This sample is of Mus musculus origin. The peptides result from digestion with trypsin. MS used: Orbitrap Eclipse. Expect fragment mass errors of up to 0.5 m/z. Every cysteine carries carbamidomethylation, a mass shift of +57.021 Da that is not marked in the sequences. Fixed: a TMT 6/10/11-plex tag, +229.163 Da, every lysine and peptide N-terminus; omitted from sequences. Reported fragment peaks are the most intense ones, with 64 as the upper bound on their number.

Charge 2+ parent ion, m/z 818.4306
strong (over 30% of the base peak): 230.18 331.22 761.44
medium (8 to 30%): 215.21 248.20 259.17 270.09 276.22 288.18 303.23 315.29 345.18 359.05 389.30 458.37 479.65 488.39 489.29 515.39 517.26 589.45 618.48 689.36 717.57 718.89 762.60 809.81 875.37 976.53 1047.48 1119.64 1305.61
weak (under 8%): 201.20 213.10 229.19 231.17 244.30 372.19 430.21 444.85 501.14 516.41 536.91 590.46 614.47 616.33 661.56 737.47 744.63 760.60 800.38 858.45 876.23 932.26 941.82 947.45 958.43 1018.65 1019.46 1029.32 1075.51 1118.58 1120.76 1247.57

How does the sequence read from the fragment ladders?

Taking the precursor at m/z 818.4306 with its charge of 2+, we get a neutral mass of 1634.847 Da.

The y ions, taken from the C-terminus, build up from water plus a proton (19.018):
y2 276.22: +257.20 = possibly A + W, or C(+57.02) + P, or E + Q, or R + T
y3 389.30: +113.08 = L/I
y5 589.45: +200.15 = possibly A + E, or L/I + S, or T + V
y7 761.44: +171.99 = possibly A + T, or D + G
y(n) 947.45: +186.01 = possibly W, or A + D, or E + G, or S + V
y(n) 1018.65: +71.20 = A
y(n) 1119.64: +100.99 = T
y(n) 1305.61: +185.97 = W
From the final y ion to the whole peptide (MH+): 330.24 = T with the terminal +229.16

Take a proton (1.007) as the start and read the b series from the N-terminus:
b1 331.22: +330.21 = T with the terminal +229.16
b2 517.26: +186.04 = W
b3 618.48: +101.22 = T
b4 689.36: +70.88 = A
b(n) 875.37: +186.01 = possibly W, or A + D, or E + G, or S + V
b(n) 976.53: +101.16 = T
b(n) 1047.48: +70.95 = A
b(n) 1118.58: +71.10 = A
b(n) 1247.57: +128.99 = E
From the last b ion up to MH+ less water: 370.27 = a gap, left open

So far the sequence reads TWTA[186.01]TAAEL[257.20], with masses in place of the unread parts. Each L may be isoleucine.

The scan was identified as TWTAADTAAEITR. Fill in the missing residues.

The gap of 186.01 is AD, calculated 186.064.
The gap of 257.20 is TR, calculated 257.149.
The whole peptide comes to 1634.847 Da, against 1634.847 measured.

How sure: confident
Annotation: 276.22 is y2, 389.30 is y3, 589.45 is y5, 761.44 is y7, 947.45 is y9, 1018.65 is y10, 1119.64 is y11, 1305.61 is y12, 331.22 is b1, 517.26 is b2, 618.48 is b3, 689.36 is b4, 875.37 is b6, 976.53 is b7, 1047.48 is b8, 1118.58 is b9, 1247.57 is b10, 259.17 is y2-NH3, 958.43 is b7-H2O, 303.23 is a1, 489.29 is a2, 1019.46 is a8, 762.60 is y7 M+1, 876.23 is b6 M+1, 1120.76 is y11 M+1